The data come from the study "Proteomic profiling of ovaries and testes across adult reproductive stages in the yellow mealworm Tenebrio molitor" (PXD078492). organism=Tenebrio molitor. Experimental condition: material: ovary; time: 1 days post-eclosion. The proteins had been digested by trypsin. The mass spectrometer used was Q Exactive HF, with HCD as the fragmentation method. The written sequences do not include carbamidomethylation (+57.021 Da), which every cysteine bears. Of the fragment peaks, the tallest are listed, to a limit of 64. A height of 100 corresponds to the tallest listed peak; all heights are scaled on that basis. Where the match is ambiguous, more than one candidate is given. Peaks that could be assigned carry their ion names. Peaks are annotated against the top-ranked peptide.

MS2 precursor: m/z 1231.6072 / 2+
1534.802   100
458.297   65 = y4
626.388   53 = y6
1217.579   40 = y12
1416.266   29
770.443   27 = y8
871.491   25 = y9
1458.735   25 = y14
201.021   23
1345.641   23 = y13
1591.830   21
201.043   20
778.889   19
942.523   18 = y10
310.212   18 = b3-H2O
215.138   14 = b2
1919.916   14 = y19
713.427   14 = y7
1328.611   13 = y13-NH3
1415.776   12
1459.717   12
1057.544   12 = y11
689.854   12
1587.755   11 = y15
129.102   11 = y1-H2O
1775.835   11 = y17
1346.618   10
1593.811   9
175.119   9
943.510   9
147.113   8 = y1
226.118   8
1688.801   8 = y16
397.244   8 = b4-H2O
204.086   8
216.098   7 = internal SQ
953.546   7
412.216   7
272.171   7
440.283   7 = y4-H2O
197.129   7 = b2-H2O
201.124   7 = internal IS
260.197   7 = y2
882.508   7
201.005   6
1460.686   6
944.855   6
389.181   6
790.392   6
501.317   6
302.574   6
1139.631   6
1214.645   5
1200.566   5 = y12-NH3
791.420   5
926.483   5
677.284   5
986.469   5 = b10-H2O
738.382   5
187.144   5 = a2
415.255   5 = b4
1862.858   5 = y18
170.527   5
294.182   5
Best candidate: ITISQGSSTELQCDATGSPAPTIK, 99%
Modified residues: only the fixed ones
Elemental formula: C102H172N28O40S
Mass error: -0.3 ppm
Explained intensity: 54%
Order not shown by the fragments: I1-T2, I3-S4, P19-A20, P21-T22